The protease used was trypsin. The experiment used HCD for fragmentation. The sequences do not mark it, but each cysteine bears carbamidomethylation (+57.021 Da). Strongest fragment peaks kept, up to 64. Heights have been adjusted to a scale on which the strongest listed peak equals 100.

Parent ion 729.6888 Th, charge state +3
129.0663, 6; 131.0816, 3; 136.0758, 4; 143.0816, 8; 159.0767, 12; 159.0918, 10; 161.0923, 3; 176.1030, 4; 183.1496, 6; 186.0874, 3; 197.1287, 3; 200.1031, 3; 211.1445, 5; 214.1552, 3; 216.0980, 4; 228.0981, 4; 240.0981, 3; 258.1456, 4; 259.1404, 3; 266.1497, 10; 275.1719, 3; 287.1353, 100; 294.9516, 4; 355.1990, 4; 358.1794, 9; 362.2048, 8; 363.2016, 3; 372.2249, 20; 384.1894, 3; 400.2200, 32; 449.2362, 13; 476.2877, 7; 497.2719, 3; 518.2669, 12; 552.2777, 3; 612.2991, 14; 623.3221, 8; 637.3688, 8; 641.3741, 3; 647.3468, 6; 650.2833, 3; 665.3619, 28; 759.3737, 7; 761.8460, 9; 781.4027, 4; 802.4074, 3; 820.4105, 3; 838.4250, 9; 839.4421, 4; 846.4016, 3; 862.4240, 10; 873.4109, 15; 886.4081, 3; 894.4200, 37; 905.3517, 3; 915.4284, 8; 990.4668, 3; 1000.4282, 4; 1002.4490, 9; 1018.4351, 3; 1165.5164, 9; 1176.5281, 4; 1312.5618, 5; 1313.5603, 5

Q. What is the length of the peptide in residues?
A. Number of residues: 19.

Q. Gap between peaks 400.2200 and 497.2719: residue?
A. The spacing of 97.0519 matches proline (P), whose residue mass is 97.0528.

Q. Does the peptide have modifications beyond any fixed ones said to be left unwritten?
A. Yes. The peptide carries the following: oxidation on M10.

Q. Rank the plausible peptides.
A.
#1 TGQIPPAPIM[Oxidation]YENFYSSQK, probability 99%

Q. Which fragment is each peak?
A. 275.1719: y(2), 362.2048: y(3), 449.2362: y(4), 612.2991: y(5), 759.3737: y(6), 873.4109: y(7), 1002.4490: y(8), 1165.5164: y(9), 1312.5618: y(10), 761.8460: y(12)++, 894.4200: y(15)++, 159.0767: b(2), 287.1353: b(3), 400.2200: b(4), 497.2719: b(5), 665.3619: b(7), 258.1456: y(2)-NH3, 862.4240: y(15)-CH4SO++, 647.3468: b(7)-H2O, 131.0816: a(2), 259.1404: a(3), 372.2249: a(4), 637.3688: a(7), 183.1496: internal IP-CO, 186.0874: internal GQ, 211.1445: internal IP, 216.0980: internal SQ, 266.1497: internal PPA, 358.1794: internal PIM[Oxidation], 363.2016: internal PPAP, 476.2877: internal PPAPI, 623.3221: internal PPAPIM[Oxidation], 650.2833: internal PIM[Oxidation]YE, 136.0758: Imm-Y, 1313.5603: y(10) isotope

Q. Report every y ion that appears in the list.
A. y2, y3, y4, y5, y6, y7, y8, y9, y10, y12 and y15.

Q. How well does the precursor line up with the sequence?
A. Computed m/z 729.6857, giving +4.2 ppm error.

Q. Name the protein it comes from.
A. Proline-serine-threonine phosphatase-interacting protein 2 (PSTPIP2, Q9H939), residues 274 to 292.